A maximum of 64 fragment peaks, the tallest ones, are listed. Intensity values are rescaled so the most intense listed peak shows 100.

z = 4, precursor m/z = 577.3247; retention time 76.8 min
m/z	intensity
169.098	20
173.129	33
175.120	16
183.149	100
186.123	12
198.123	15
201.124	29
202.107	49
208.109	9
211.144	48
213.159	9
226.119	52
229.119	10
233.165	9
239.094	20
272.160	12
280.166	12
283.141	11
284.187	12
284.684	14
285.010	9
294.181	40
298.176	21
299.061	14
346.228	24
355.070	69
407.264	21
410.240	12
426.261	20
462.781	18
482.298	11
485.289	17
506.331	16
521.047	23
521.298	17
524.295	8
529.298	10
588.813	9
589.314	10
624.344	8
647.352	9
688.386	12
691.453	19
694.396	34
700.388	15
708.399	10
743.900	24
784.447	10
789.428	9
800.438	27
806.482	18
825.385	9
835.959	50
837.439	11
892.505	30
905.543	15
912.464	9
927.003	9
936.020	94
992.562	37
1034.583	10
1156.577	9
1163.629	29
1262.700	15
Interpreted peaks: [(294.181, "y(2) +FK"), (407.264, "y(3) +I"), (506.331, "y(4) +V"), (691.453, "y(6) +GK"), (346.228, "y(6)^2+"), (806.482, "y(7) +D"), (905.543, "y(8) +V"), (1034.583, "y(9) +E"), (1163.629, "y(10) +E"), (1262.700, "y(11) +V"), (700.388, "y(12)^2+ +H"), (743.900, "y(13)^2+ +S"), (800.438, "y(14)^2+ +L"), (835.959, "y(15)^2+ +A"), (892.505, "y(16)^2+ +L"), (936.020, "y(17)^2+ +S"), (624.344, "y(17)^3+"), (992.562, "y(18)^2+ +L"), (694.396, "y(19)^3+ +P"), (521.047, "y(19)^4+"), (226.119, "b(3) +GPA"), (927.003, "y(17)-H2O^2+"), (208.109, "b(3)-H2O"), (198.123, "a(3)"), (169.098, "internal-PA"), (173.129, "internal-LS-CO"), (183.149, "internal-PL-CO"), (186.123, "internal-GK"), (201.124, "internal-LS"), (211.144, "internal-PL"), (213.159, "internal-VI"), (229.119, "internal-VE"), (272.160, "internal-SLA"), (280.166, "internal-PLS-H2O"), (298.176, "internal-PLS"), (482.298, "internal-PLSLA"), (521.298, "y(19)^4+ 13C")]
Possible sequences:
* GPAPLSLALSHVEEVDGKVIFK - 0.99
Modified residues: none; Monoisotopic mass: 2305.2682 Da; Precursor error: +0.7 ppm; Cleavages seen: 17 of 21; Order not shown by the fragments: G1-A3, G17-K18, F21-K22

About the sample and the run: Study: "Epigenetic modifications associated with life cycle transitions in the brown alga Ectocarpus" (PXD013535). The specimen is from Ectocarpus siliculosus. Recorded for this sample: strain: Ec32; material: histones from isolated nuclei; extract: acid-extracted histones, SDS-PAGE gel band, protease digest. Proteins were proteolysed with trypsin. Mass spectrometer Q Exactive HF-X, fragmentation HCD.